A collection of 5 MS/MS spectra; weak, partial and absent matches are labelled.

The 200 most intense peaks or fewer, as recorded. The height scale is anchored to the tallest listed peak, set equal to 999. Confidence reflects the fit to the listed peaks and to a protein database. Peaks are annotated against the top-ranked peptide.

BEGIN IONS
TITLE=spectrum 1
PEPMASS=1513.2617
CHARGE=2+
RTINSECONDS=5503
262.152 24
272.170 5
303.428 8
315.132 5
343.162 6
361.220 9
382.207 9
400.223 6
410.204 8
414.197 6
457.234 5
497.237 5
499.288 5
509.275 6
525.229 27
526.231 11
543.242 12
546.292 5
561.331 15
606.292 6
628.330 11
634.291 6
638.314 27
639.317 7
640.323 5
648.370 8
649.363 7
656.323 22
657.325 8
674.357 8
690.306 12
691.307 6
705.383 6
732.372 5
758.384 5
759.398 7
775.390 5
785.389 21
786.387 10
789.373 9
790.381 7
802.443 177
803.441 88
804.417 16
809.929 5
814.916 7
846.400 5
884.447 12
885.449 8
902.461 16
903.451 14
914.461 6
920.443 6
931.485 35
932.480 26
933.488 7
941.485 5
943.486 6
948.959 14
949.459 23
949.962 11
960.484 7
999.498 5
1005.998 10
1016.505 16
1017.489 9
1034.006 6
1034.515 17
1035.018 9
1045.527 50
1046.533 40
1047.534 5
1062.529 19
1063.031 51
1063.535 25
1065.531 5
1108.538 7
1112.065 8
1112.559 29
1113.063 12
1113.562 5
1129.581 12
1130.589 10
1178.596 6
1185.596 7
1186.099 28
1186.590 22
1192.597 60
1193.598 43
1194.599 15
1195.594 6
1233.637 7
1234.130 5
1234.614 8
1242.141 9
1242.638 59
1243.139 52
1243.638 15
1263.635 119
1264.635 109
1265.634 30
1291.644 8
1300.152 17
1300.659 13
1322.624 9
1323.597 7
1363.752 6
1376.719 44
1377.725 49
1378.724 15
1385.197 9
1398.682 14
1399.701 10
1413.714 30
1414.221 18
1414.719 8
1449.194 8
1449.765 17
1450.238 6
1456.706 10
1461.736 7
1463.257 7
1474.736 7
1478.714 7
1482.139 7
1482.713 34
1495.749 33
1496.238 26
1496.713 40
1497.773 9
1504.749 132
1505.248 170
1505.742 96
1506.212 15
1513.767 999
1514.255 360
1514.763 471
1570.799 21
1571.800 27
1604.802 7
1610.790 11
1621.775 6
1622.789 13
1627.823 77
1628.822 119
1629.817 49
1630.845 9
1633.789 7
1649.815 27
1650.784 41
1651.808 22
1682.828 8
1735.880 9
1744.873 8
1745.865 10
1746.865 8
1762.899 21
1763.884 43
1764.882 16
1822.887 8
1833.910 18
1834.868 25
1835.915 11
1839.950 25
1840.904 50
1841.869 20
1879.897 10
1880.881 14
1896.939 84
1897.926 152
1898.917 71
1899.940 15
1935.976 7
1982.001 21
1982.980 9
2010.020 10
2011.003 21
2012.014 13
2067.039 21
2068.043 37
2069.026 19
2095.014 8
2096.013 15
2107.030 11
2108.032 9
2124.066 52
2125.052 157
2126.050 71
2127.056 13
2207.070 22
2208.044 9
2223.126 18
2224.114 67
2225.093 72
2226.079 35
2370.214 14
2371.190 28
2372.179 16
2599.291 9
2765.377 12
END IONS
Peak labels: no assignments
Best match: unknown

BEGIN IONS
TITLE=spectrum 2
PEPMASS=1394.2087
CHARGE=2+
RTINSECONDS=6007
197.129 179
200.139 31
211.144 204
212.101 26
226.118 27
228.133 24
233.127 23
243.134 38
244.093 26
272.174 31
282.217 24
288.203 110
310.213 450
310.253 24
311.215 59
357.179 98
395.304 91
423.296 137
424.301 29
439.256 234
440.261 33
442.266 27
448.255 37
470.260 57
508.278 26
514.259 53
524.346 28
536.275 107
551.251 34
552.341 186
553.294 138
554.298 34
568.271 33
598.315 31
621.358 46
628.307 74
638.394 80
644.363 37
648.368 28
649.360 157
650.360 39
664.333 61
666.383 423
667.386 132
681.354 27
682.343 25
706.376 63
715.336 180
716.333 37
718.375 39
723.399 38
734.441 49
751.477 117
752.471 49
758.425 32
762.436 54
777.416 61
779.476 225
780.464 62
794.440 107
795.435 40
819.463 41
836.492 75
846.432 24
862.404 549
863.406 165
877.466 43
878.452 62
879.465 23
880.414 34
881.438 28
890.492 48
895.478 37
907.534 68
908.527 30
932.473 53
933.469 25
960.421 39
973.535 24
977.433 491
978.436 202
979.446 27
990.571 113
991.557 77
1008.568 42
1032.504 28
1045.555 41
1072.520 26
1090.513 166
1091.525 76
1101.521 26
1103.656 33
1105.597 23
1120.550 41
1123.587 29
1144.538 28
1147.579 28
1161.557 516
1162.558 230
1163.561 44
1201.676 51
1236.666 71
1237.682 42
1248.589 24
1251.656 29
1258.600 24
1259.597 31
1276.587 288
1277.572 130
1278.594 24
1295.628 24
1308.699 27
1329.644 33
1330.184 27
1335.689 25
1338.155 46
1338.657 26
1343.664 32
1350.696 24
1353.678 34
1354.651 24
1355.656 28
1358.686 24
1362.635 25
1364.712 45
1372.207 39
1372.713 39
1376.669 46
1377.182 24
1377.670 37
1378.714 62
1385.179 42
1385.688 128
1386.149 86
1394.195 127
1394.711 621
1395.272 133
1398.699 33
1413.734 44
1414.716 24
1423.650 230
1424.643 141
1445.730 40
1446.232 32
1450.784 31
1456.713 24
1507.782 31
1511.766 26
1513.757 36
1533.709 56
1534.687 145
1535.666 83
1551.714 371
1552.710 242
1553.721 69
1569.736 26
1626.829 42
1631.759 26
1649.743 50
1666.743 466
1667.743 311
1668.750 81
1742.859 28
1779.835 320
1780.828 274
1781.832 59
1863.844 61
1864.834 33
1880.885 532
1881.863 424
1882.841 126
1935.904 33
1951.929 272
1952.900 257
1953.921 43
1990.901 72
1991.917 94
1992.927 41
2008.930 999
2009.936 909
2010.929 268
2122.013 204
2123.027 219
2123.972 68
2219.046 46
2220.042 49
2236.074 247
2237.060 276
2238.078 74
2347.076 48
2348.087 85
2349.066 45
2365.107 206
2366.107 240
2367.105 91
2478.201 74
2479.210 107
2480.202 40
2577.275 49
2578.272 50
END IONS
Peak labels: 288.203: y2 +IR; 628.307: y5 +D[Dehydrated]NE; 715.336: y6 +S; 862.404: y7 +F; 977.433: y8 +D; 1090.513: y9 +I; 1161.557: y10 +A; 1276.587: y11 +D; 1423.650: y12 +F; 1551.714: y13 +Q; 1666.743: y14 +D; 1779.835: y15 +L; 1880.885: y16 +T; 1951.929: y17 +A; 2008.930: y18 +G; 2122.013: y19 +L; 2236.074: y20 +N; 2365.107: y21 +E; 2478.201: y22 +I; 2577.275: y23 +V; 211.144: b2 +IP; 310.213: b3 +V; 423.296: b4 +I; 552.341: b5 +E; 666.383: b6 +N; 779.476: b7 +L; 836.492: b8 +G; 907.534: b9 +A; 1008.568: b10 +T; 1236.666: b12 +LD; 1626.829: b15 +QFD; 514.259: y4-NH3; 960.421: y8-NH3; 1072.520: y9-H2O; 1144.538: y10-NH3; 1533.709: y13-H2O; 1534.687: y13-NH3; 1863.844: y16-NH3; 1990.901: y18-H2O; 2219.046: y20-NH3; 2347.076: y21-H2O; 2348.087: y21-NH3; 648.368: b6-H2O; 649.360: b6-NH3; 762.436: b7-NH3; 819.463: b8-NH3; 890.492: b9-NH3; 990.571: b10-H2O; 991.557: b10-NH3; 1103.656: b11-H2O; 282.217: a3; 395.304: a4; 524.346: a5; 638.394: a6; 751.477: a7; 1385.179: prec-H2O 2+; 1385.688: prec-NH3 2+; 1394.195: prec 2+; 197.129: int(PV); 200.139: int(NL-CO); 228.133: int(NL); 243.134: int(IE); 244.093: int(EN); 357.179: int(IEN); 439.256: int(PVIE); 470.260: int(IENL); 311.215: b3 iso1; 424.301: b4 iso1; 440.261: int(PVIE) iso1; 650.360: b6-NH3 iso1; 667.386: b6 iso1; 716.333: y6 iso1; 863.406: y7 iso1; 978.436: y8 iso1; 979.446: y8 iso2; 1091.525: y9 iso1; 1162.558: y10 iso1; 1163.561: y10 iso2; 1424.643: y12 iso1; 1552.710: y13 iso1; 1553.721: y13 iso2; 1667.743: y14 iso1; 1668.750: y14 iso2; 1780.828: y15 iso1; 1781.832: y15 iso2; 1864.834: y16-NH3 iso1; 1991.917: y18-H2O iso1; 1992.927: y18-H2O iso2; 2009.936: y18 iso1; 2010.929: y18 iso2; 2123.027: y19 iso1; 2220.042: y20-NH3 iso1; 2237.060: y20 iso1; 2238.078: y20 iso2; 2366.107: y21 iso1; 2367.105: y21 iso2; 2479.210: y22 iso1; 2480.202: y22 iso2; 2578.272: y23 iso1
Best match: IPVIENLGATLDQFDAIDFSD[Dehydrated]NEIR (moderate, 80%); else IPVIENLGATLDQFDAIDFSDNE[Dehydrated]IR (very weak, 10%)
Too few site-determining ions to place the modification firmly.
Protein match: U2 small nuclear ribonucleoprotein A' (SNRPA1, P09661) | Protein's organism: Homo sapiens

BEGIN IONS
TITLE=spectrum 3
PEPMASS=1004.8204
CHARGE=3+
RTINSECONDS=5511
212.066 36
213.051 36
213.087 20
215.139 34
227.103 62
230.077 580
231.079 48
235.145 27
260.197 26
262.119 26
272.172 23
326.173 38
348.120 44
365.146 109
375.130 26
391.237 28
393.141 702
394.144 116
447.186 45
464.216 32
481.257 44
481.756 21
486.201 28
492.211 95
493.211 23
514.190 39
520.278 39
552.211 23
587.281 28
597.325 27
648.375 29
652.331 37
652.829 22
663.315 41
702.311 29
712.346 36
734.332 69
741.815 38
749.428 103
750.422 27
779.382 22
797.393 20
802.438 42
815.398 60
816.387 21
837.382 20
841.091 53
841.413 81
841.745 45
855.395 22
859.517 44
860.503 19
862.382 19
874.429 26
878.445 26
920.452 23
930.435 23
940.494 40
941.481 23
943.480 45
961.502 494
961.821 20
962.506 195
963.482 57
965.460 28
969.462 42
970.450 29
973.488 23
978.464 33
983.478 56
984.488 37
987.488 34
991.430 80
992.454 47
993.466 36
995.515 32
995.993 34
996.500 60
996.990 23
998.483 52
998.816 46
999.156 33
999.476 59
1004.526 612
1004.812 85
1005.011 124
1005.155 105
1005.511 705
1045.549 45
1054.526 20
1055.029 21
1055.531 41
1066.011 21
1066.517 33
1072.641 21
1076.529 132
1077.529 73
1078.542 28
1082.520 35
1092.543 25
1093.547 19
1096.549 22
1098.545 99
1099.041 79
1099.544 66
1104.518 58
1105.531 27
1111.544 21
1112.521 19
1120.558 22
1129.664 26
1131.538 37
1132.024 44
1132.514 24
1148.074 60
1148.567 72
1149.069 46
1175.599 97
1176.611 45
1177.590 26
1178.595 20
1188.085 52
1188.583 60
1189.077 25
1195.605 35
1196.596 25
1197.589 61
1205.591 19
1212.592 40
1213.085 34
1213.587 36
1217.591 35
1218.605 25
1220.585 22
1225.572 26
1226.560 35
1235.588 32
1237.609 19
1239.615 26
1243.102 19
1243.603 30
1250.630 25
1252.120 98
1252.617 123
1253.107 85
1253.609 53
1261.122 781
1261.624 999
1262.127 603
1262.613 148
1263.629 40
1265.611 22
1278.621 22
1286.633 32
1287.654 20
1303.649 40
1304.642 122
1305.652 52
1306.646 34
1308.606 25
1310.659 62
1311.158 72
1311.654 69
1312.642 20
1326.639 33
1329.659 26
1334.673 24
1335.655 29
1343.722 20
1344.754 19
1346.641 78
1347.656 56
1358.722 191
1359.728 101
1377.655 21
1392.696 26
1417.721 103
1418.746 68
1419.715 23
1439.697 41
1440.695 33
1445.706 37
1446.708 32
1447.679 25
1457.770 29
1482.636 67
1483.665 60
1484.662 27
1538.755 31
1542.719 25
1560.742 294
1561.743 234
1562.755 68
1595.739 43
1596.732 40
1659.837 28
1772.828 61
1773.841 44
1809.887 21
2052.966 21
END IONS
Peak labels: 260.197: y2 +LK; 391.237: y3 +M; 520.278: y4 +E; 648.375: y5 +K; 749.428: y6 +T; 961.502: y8 +PD; 481.257: y8 2+; 1076.529: y9 +D; 1175.599: y10 +V; 1304.642: y11 +E; 1417.721: y12 +I; 841.413: y14 2+ +E[Cation:Na]I; 1809.887: y15 +Q; 1098.545: y19 2+; 1148.074: y20 2+ +V; 1212.592: y21 2+ +E; 1261.122: y22 2+ +P; 1310.659: y23 2+ +V; 230.077: b2 +DN; 393.141: b3 +Y; 492.211: b4 +V; 1482.636: b13; 1286.633: y11-H2O; 1252.120: y22-H2O 2+; 212.066: b2-H2O; 213.051: b2-NH3; 375.130: b3-H2O; 365.146: a3; 464.216: a4; 1004.812: prec 3+; 213.087: int(DP); 227.103: int(PE); 326.173: int(VPE); 597.325: int(PEVSAL); 702.311: int(PDTKEM); 231.079: b2 iso1; 394.144: b3 iso1; 481.756: y8 2+ iso1; 493.211: b4 iso1; 962.506: y8 iso1; 1005.155: prec 3+ iso1; 1077.529: y9 iso1; 1078.542: y9 iso2; 1099.041: y19 2+ iso1; 1099.544: y19 2+ iso2; 1148.567: y20 2+ iso1; 1149.069: y20 2+ iso2; 1176.611: y10 iso1; 1213.085: y21 2+ iso1; 1213.587: y21 2+ iso2; 1252.617: y22-H2O 2+ iso1; 1261.624: y22 2+ iso1; 1262.127: y22 2+ iso2; 1305.652: y11 iso1; 1306.646: y11 iso2; 1311.158: y23 2+ iso1; 1311.654: y23 2+ iso2
Best match: DNYVPEVSALDQEIIEVDPDTKEMLK + a sodium ion in place of a proton (+21.982 Da) (site open) (strong, 90%)
Protein match: Small ribosomal subunit protein eS17 (RPS17, P08708) | Protein's organism: Homo sapiens

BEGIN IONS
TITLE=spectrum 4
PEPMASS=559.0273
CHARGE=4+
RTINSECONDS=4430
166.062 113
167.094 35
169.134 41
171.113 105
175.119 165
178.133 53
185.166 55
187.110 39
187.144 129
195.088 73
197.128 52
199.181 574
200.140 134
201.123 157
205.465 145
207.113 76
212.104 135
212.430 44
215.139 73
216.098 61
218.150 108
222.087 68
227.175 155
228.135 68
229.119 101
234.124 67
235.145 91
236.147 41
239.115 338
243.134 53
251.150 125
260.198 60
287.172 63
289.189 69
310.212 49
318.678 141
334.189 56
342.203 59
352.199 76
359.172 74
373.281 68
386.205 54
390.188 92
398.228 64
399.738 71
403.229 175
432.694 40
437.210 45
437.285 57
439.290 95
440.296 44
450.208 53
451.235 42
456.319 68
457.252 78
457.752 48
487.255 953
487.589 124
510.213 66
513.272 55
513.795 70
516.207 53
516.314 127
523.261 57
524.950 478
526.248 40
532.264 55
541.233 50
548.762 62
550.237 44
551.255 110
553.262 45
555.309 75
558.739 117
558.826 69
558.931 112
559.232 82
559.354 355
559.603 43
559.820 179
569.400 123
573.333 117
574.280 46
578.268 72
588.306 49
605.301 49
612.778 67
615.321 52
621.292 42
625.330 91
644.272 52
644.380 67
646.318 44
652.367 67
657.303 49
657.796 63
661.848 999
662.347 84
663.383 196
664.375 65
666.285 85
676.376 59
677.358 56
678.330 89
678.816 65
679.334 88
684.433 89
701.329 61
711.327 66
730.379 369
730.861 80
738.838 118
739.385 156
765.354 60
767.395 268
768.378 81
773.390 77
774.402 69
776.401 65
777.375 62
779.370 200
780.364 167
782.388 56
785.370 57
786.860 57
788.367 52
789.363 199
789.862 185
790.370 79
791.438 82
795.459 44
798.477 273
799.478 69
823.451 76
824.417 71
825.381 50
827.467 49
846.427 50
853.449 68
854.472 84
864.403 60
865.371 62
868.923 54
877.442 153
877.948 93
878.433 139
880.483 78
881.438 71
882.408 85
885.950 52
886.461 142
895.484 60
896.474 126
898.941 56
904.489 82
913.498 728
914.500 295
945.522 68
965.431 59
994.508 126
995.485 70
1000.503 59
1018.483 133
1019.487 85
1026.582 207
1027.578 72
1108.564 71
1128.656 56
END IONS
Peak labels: 218.150: y2 +AK; 289.189: y3 +A; 403.229: y4 +N; 516.314: y5 +I; 663.383: y6 +F; 791.438: y7 +Q; 678.330: y12 2+; 785.370: y14 2+ +DV; 898.941: y16 2+ +NI; 171.113: b2 +LG; 437.210: b4 +EH; 551.255: b5 +N; 779.370: b7 +ID; 390.188: b7 2+; 878.433: b8 +V; 657.303: b12 2+; 200.140: y2-H2O; 201.123: y2-NH3; 386.205: y4-NH3; 612.778: y11-H2O 2+; 487.255: b9-H2O 2+; 523.261: a5
Best match: LGEHNIDVLEGNEQFINAAK, carrying a sodium ion in place of a proton (+21.982 Da) at an undetermined site (strong, 90%)
Protein match: Trypsin (P00761) | Protein's organism: Sus scrofa

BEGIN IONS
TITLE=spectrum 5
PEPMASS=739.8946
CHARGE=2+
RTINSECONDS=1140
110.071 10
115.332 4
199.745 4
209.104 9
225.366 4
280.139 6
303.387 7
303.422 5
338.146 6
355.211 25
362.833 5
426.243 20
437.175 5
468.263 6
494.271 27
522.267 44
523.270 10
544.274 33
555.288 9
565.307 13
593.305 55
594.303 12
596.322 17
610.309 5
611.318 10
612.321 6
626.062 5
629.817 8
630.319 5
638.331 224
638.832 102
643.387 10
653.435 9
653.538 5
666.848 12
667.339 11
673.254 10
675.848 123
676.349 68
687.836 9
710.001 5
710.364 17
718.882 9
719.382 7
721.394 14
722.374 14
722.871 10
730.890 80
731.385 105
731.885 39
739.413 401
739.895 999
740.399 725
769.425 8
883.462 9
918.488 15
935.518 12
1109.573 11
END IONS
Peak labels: 544.274: y5; 769.425: y7 +PK; 883.462: y8 +N; 1109.573: y10 +PE; 555.288: y10 2+; 596.322: b4; 710.364: b5 +N; 935.518: b7 +PK; 468.263: b7 2+; 638.331: b10 2+ +PQD; 666.848: b11 2+ +G; 918.488: b7-NH3; 629.817: b10-NH3 2+; 730.890: prec-H2O 2+; 731.385: prec-NH3 2+; 739.895: prec 2+; 630.319: b10-NH3 2+ iso1; 638.832: b10 2+ iso1; 731.885: prec-NH3 2+ iso1; 740.399: prec 2+ iso1
Best match: [Carbamidomethyl]-RRPENPKPQDGK (weak, 55%)

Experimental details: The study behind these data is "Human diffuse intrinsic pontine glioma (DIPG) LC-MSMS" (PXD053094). Biological source: Homo sapiens. Whole-cell lysates of DIPG cells immunoprecipitated with anti-Flag affinity gel, eluates run on SDS-PAGE, Coomassie-stained bands excised, in-gel digested and analysed by LC-MS/MS on a Q Exactive HF; database search against human UniProt at 1% FDR. Recorded for this sample: material: anti-Flag immunoprecipitate from whole-cell lysate; extract: Flag affinity pull-down, SDS-PAGE gel bands. The protein sample was treated with trypsin for digestion. Fragment spectra were generated by HCD and measured on Q Exactive HF.